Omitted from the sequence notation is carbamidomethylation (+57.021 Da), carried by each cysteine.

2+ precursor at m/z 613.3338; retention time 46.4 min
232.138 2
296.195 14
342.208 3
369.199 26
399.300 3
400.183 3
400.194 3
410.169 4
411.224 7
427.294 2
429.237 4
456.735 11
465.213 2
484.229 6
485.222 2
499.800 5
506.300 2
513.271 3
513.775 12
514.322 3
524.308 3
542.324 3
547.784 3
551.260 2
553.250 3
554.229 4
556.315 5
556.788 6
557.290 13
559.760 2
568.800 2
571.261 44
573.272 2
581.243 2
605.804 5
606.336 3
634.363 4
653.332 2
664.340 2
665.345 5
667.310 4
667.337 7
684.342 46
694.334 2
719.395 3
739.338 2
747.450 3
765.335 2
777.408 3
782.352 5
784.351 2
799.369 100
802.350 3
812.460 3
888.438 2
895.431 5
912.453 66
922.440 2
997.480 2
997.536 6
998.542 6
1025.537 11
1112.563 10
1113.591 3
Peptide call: LSIIDLSDHGR - very strong
Modifications: none
Precursor mass error: +5.5 ppm
Backbone bonds with an ion: 9 of 10
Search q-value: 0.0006
Ions assigned: 232.14 y2 | 296.20 b3-H2O | 369.20 y3 | 400.18 y7^2+ | 427.29 b4 | 429.24 SIID internal | 456.74 y8^2+ | 484.23 y4 | 513.27 y9^2+ | 514.32 a5 | 524.31 b5-H2O | 542.32 b5 | 547.78 y10-H2O^2+ | 553.25 y5-H2O | 554.23 y5-NH3 | 556.79 y10^2+ | 571.26 y5 | 667.31 y6-NH3 | 684.34 y6 | 782.35 y7-NH3 | 799.37 y7 | 895.43 y8-NH3 | 912.45 y8 | 1025.54 y9 | 1112.56 y10

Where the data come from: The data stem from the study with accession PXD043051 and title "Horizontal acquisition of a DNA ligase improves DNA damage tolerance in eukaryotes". In terms of species, the sample is from Adineta vaga. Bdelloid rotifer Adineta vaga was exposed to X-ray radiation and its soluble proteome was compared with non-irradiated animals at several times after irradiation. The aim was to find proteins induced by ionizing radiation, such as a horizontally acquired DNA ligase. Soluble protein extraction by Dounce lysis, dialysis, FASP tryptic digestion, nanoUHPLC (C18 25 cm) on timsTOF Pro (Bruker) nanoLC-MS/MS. Experimental condition: material: whole animal soluble protein extract. Proteins were proteolysed with trypsin. The instrument was timsTOF Pro.